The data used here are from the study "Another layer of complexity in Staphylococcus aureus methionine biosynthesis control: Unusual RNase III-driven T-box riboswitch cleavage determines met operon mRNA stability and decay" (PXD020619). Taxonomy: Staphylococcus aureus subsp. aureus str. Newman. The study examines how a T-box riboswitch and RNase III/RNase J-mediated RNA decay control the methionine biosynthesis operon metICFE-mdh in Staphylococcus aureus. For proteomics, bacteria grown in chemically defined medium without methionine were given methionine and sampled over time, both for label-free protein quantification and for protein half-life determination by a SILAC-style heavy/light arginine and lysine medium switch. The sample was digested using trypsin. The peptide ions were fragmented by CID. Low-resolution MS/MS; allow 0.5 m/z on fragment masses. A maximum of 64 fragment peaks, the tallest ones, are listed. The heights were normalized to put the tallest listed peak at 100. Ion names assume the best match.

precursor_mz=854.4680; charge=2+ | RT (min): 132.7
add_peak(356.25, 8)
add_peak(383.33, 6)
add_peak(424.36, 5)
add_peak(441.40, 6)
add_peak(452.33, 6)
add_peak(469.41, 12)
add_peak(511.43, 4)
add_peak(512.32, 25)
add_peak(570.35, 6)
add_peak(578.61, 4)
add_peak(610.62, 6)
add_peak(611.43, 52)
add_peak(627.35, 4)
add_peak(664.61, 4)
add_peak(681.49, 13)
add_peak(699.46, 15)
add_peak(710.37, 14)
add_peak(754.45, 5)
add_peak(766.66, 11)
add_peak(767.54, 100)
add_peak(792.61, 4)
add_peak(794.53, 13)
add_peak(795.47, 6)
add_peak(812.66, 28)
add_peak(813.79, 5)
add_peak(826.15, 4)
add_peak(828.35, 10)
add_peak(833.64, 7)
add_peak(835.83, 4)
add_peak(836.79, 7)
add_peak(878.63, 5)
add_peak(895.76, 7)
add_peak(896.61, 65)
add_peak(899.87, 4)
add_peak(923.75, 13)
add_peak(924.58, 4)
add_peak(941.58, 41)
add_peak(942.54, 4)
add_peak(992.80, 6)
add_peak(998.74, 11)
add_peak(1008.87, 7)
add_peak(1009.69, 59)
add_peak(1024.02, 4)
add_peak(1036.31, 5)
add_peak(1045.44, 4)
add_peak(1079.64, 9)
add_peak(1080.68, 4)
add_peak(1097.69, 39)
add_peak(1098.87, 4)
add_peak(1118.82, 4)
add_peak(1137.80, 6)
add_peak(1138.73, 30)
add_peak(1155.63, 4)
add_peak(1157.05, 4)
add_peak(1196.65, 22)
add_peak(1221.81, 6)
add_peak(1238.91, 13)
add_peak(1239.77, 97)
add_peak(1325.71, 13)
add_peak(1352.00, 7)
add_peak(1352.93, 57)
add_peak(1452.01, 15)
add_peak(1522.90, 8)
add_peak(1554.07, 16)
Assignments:
383.33  y3
512.32  y4
611.43  y5
710.37  y6
767.54  y7
896.61  y8
1009.69  y9
1138.73  y10
1239.77  y11
1352.93  y12
1452.01  y13
1522.90  y14
826.15  y15^2
356.25  b4
469.41  b5
570.35  b6
699.46  b7
812.66  b8
941.58  b9
998.74  b10
1097.69  b11
1196.65  b12
1325.71  b13
1554.07  b15
878.63  y8-H2O
1221.81  y11-H2O
452.33  b5-NH3
681.49  b7-H2O
794.53  b8-H2O
1079.64  b11-H2O
441.40  a5
813.79  b8+i
942.54  b9+i
1098.87  b11+i
Sequence: GQAVITEIEGVVEDIK(+8) (99%)
Modifications: a heavy SILAC label on K16
Elemental formula: C68[13C]6H126N16[15N]2O27
Theoretical neutral mass: 1706.9182 Da
Explained intensity: 82%
Cleavages seen: 14 of 15
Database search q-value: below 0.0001
Precursor neutral mass: 1706.921 Da